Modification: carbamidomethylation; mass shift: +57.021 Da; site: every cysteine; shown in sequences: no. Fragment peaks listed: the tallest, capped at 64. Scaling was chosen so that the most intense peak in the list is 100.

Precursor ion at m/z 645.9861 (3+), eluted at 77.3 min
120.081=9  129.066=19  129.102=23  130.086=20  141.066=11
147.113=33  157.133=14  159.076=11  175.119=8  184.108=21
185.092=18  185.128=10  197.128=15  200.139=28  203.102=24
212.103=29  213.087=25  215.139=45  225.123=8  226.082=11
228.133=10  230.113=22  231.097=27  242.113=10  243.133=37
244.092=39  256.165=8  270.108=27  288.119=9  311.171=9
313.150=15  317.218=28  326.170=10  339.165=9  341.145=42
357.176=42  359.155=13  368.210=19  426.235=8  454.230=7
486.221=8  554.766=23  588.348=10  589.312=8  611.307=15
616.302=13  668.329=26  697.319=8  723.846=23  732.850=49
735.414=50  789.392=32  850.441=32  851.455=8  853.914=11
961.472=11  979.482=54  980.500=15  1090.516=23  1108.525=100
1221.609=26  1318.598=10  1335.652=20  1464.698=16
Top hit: AGTQ[Deamidated]IENIEEDFRDGLK
Confidence: moderate
Alternatives: AGTQIENIEEDFRDGLK picked at isotope +1 [very weak]
Either deamidation, or the instrument picked a heavier isotope.
From protein: Alpha-actinin-1 (ACTN1, P12814)
Ions assigned, taking the likeliest candidate:
1108.53	y9
979.48	y8
735.41	y6
732.85	y12^2
215.14	Q[Deamidated]I-CO internal
357.18	IEN internal
341.15	b4-H2O
244.09	EN internal
243.13	Q[Deamidated]I internal
147.11	y1
789.39	y13^2
850.44	y7
212.10	b3-H2O
317.22	y3
200.14	NI-CO internal
231.10	TQ[Deamidated] internal
270.11	GTQ[Deamidated]-H2O internal
668.33	y11^2
1221.61	y10
213.09	TQ[Deamidated]-H2O internal
203.10	TQ[Deamidated]-CO internal
723.85	y12-H2O^2
554.77	y9^2
1090.52	y9-H2O
129.10	y1-H2O
230.11	b3
130.09	y1-NH3
1335.65	y11
129.07	b2
368.21	y6^2
1464.70	y12
611.31	y10^2
359.16	b4
226.08	EN-H2O internal
853.91	y14^2
141.07	GT-H2O internal
961.47	y8-H2O
159.08	GT internal
228.13	NI internal
588.35	y5
288.12	GTQ[Deamidated] internal
339.17	IEN-H2O internal
120.08	imm(F)
486.22	Q[Deamidated]IEN internal
697.32	b7-H2O
454.23	b5-H2O

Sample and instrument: The material is from Homo sapiens. Enzyme used for proteolysis: trypsin. MS/MS fragmentation: HCD.